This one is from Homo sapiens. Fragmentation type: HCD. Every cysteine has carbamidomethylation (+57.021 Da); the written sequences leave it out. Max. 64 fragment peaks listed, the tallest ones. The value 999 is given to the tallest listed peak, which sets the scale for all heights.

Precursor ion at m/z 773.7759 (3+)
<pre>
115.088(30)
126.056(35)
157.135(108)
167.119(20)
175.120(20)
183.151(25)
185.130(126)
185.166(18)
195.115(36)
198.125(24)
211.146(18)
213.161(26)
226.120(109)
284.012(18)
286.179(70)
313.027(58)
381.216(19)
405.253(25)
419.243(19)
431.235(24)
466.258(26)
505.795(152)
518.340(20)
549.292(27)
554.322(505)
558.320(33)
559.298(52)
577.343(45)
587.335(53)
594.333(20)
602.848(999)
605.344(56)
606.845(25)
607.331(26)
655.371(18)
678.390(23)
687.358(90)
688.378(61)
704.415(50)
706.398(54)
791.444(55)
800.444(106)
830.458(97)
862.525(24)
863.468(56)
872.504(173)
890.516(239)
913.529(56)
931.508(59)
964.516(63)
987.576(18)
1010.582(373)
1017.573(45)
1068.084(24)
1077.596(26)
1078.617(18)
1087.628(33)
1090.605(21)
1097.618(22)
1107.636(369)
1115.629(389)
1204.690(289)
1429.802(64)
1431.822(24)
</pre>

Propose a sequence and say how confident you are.
AITPIAHSVPQPPPLLQQQQR
Chance of being right: 0.99
Close rivals: none found

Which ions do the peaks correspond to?
157.135: a2
167.119: b2-H2O
175.120: y1
183.151: int(PI-CO)
185.130: b2
195.115: int(PP)
198.125: int(PQ-CO)
211.146: int(PI)
226.120: int(PQ)
286.179: b3
405.253: int(PPPL)
419.243: int(PIAH)
431.235: y3
505.795: y8++
518.340: int(PPPLL)
554.322: y9++
558.320: b11++
559.298: y4
594.333: y10-NH3++
602.848: y10++
605.344: int(PIAHSV)
606.845: b12++
655.371: b13++
687.358: y5
704.415: b7
791.444: b8
800.444: y6
862.525: a9
872.504: b9-H2O
890.516: b9
913.529: y7
987.576: b10
1010.582: y8
1017.573: y18++
1087.628: a11
1090.605: y9-NH3
1097.618: b11-H2O
1107.636: y9
1115.629: b11
1204.690: y10
1429.802: y12

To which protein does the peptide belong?
CUGBP Elav-like family member 5 (CELF5, Q8N6W0), residues 374 to 394.

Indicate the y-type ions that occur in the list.
y1, y3, y4, y5, y6, y7, y8, y9, y10, y12 and y18.

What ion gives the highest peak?
m/z 602.848 is y10++: the last 10 residues (PPPLLQQQQR), charge 2+.